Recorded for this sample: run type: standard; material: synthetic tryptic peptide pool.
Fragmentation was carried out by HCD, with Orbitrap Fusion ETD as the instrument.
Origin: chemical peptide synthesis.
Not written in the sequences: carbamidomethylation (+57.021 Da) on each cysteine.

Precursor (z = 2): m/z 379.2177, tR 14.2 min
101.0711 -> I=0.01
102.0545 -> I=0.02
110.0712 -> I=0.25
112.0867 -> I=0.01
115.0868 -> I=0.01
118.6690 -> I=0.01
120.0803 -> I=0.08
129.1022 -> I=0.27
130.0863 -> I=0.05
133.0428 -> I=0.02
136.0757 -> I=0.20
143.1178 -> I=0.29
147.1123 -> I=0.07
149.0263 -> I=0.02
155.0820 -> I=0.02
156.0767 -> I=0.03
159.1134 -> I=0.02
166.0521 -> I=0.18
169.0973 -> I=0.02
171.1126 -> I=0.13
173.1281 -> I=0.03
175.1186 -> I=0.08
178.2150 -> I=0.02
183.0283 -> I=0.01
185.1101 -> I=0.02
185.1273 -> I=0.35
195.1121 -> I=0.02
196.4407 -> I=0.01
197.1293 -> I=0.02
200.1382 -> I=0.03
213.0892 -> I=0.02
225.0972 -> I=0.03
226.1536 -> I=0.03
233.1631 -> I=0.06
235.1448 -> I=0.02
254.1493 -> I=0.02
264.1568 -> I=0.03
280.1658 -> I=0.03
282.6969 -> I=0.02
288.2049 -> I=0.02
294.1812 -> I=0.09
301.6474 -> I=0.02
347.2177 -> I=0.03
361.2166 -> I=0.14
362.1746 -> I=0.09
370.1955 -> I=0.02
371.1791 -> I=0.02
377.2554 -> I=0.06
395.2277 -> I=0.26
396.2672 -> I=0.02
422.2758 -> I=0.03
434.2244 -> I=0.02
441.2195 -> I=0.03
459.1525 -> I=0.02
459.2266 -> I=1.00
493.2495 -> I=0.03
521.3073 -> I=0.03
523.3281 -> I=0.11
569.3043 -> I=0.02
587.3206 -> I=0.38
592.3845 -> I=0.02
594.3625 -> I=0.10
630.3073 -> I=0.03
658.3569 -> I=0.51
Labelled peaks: {"166.0521": "y1", "362.1746": "y3", "459.2266": "y4", "587.3206": "y5", "658.3569": "y6", "171.1126": "b2", "592.3845": "b6", "102.0545": "y1-CH4SO", "395.2277": "y4-CH4SO", "441.2195": "y4-H2O", "523.3281": "y5-CH4SO", "594.3625": "y6-CH4SO", "143.1178": "a2", "347.2177": "parent-CH4SO^2", "195.1121": "int(PP)", "197.1293": "int(PV)", "200.1382": "int(AK)", "226.1536": "int(KP)", "294.1812": "int(PPV)", "422.2758": "int(KPPV)"}
Rank 1: VAKPPVM(ox), probability 99%
Modifications: oxidation on M7
Chemical formula: C34H60N8O9S
Precursor error: +0.6 ppm
Intensity explained: 59%
Backbone bonds with an ion: 5 of 6
Residues the ladder does not order: P5-V6